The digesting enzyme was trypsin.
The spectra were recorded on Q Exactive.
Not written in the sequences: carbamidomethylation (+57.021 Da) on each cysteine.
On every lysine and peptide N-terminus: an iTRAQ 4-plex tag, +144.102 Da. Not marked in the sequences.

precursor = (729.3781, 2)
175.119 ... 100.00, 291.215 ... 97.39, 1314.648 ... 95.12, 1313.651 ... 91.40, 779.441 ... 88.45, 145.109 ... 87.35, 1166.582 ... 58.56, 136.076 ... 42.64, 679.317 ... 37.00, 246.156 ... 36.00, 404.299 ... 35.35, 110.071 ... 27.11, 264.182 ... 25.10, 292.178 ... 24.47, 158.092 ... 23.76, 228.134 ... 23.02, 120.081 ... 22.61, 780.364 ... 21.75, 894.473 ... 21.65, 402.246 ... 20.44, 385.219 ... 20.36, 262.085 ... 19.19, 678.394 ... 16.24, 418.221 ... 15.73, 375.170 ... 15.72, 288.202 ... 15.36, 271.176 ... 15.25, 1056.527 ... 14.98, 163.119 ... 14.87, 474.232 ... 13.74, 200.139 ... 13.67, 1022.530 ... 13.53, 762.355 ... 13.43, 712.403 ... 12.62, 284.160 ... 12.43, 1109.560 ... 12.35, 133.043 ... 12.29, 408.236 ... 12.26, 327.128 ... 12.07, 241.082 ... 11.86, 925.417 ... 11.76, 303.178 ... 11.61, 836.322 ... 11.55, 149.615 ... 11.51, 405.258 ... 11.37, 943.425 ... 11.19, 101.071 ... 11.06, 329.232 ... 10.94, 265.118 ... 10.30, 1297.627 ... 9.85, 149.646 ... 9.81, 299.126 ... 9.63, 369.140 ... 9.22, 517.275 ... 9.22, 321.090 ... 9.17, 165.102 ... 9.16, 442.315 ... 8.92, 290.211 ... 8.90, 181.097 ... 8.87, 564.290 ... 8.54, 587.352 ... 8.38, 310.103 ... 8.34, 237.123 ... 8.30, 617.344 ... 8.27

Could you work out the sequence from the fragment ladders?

Since the precursor at m/z 729.3781 has charge 2+, its neutral mass is 1456.742 Da.

y-ion ladder, read starting at the C-terminus, from H2O plus a proton (19.018):
y1 175.119: +156.101 = R
y2 288.202: +113.083 = L/I
y3 402.246: +114.044 = N
y5 678.394: +276.148 = maybe L/I + Y; order not shown
y6 779.441: +101.047 = T
y7 894.473: +115.032 = D
y8 1022.530: +128.057 = Q
y9 1109.560: +87.030 = S
y10 1166.582: +57.022 = G
From the last y ion to the intact peptide (MH+): 291.17 = F with the terminal +144.10

In the b series, reading runs from the N-terminus and begins at a proton (1.007):
b1 292.178: +291.171 = F with the terminal +144.10
b? 564.290: +272.112 = a stretch of undetermined residues
b? 679.317: +115.027 = D
b? 780.364: +101.047 = T
b? 943.425: +163.061 = Y

The complement of y 402.246 lies 113.09 from b 943.425: L/I

The spectrum matches FGSQDTYINIR, whose calculated mass is 1456.743 Da. These steps cannot tell L from I.

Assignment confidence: confident, 99%
Peak assignments: 175.119 y1; 288.202 y2; 402.246 y3; 678.394 y5; 779.441 y6; 894.473 y7; 1022.530 y8; 1109.560 y9; 1166.582 y10; 292.178 b1; 564.290 b4; 679.317 b5; 780.364 b6; 943.425 b7; 158.092 y1-NH3; 271.176 y2-NH3; 385.219 y3-NH3; 418.221 b3-H2O; 762.355 b6-H2O; 925.417 b7-H2O; 264.182 a1; 408.236 a3; 200.139 int IN-CO; 228.134 int IN; 237.123 int TY-CO; 265.118 int TY; 101.071 imm(Q); 120.081 imm(F); 136.076 imm(Y); 145.109 whole tag